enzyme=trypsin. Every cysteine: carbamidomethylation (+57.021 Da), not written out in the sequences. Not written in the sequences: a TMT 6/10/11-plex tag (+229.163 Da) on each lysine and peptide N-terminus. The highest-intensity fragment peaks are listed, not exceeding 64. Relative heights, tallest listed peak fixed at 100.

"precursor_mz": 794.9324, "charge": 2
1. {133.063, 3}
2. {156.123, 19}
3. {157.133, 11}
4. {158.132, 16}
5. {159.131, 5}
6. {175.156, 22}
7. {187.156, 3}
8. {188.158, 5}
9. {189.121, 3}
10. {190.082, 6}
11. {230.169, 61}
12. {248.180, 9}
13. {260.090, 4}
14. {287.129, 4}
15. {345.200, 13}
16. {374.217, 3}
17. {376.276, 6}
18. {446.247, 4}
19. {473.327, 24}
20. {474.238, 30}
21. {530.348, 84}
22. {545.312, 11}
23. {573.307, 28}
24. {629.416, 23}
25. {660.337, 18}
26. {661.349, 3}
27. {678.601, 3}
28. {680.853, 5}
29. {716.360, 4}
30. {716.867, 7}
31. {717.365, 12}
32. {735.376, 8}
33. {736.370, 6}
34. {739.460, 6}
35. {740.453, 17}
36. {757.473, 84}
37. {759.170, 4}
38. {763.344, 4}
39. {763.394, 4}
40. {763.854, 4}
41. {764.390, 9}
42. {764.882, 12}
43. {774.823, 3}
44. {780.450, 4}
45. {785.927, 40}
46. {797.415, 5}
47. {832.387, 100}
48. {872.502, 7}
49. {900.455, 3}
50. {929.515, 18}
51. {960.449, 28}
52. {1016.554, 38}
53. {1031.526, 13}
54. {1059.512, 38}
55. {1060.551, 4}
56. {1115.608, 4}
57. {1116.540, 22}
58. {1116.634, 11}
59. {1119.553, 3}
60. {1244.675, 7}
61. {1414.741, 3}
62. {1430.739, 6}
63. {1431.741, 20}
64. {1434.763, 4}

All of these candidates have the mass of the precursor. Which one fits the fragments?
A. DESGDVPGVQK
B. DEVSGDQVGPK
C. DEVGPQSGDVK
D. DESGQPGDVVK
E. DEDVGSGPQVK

Candidate B: DEVSGDQVGPK.

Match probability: 0.99
Marked peaks:
* 230.169 = tag ion
* 345.200 = b1
* 376.276 = y1
* 446.247 = a2
* 473.327 = y2
* 474.238 = b2
* 530.348 = y3
* 545.312 = a3
* 573.307 = b3
* 629.416 = y4
* 660.337 = b4
* 717.365 = b5
* 740.453 = y5-NH3
* 757.473 = y5
* 785.927 = p-H2O++
* 832.387 = b6
* 872.502 = y6
* 929.515 = y7
* 960.449 = b7
* 1016.554 = y8
* 1059.512 = b8
* 1115.608 = y9
* 1116.540 = b9
* 1244.675 = y10